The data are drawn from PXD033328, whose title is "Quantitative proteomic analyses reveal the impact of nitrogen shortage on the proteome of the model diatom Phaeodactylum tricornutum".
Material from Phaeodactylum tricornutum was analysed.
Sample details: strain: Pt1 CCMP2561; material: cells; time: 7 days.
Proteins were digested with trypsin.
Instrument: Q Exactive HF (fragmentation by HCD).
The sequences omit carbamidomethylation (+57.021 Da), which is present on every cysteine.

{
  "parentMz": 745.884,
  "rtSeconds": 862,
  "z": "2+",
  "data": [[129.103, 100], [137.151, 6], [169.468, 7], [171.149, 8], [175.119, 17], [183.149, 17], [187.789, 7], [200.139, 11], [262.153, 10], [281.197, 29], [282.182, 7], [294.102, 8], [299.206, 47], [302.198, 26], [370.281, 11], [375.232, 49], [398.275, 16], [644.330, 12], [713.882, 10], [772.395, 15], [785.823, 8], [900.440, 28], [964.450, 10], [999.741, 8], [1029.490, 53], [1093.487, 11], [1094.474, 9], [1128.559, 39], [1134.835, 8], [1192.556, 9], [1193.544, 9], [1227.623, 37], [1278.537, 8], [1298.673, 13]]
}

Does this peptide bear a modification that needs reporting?
Yes. Modification list: oxidation on M8.

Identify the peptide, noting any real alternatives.
#1 KAVVEQQM[Oxidation]ADLSR	near certain

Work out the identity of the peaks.
1029.490 (y9-CH4SO), 375.232 (y3), 299.206 (b3), 1128.559 (y10-CH4SO), 1227.623 (y11-CH4SO), 281.197 (b3-H2O), 175.119 (y1), 398.275 (b4), 772.395 (y7-CH4SO), 1298.673 (y12-CH4SO), 1093.487 (y9), 370.281 (a4), 200.139 (b2), 713.882 (precursor-CH4SO++), 964.450 (y8), 262.153 (y2), 1192.556 (y10), 282.182 (b3-NH3)

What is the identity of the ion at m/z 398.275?
That's b4 at m/z 398.275, in other words the first 4 residues (KAVV), charge 1+.

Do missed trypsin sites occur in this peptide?
Number missed: 1, directly after K1.

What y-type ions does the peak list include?
y1, y2, y3, y8, y9 and y10.